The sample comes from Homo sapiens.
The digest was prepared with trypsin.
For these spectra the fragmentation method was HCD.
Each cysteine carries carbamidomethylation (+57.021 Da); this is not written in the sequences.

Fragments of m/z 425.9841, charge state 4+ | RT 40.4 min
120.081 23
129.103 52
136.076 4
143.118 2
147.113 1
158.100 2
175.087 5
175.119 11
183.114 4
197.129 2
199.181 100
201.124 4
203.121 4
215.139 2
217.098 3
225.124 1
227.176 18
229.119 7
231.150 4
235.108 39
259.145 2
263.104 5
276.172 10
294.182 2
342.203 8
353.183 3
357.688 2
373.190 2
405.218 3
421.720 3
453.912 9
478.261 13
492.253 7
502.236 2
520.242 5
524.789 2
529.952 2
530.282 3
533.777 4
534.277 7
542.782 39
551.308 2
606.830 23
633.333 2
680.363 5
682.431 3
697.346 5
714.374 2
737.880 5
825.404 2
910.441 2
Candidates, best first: {"LIDFKEIQYGYRR": "50%", "IIDFKEIQYGYRR": "50%"}
Mass alone cannot separate the I and L versions.
Observed mass: 1699.907 Da
Ion assignments for the leading candidate: a2 199.181; y8++ 542.782; internal DF-CO 235.108; y9++ 606.830; immonium F 120.081; b2 227.176; y7++ 478.261; y1 175.119; internal FK 276.172; y10+++ 453.912; b3 342.203; y4-NH3 534.277; y11+++ 492.253; internal ID 229.119; y5-NH3 697.346; y10++ 680.363; internal DFKE 520.242; internal DF 263.104; y11++ 737.880; immonium Y 136.076; internal ID-CO 201.124; y8-H2O++ 533.777; y12+++ isotope 530.282; internal FKE 405.218; y6++ 421.720; y5 714.374; y12+++ 529.952; y4 551.308; y5++ 357.688; y6-NH3 825.404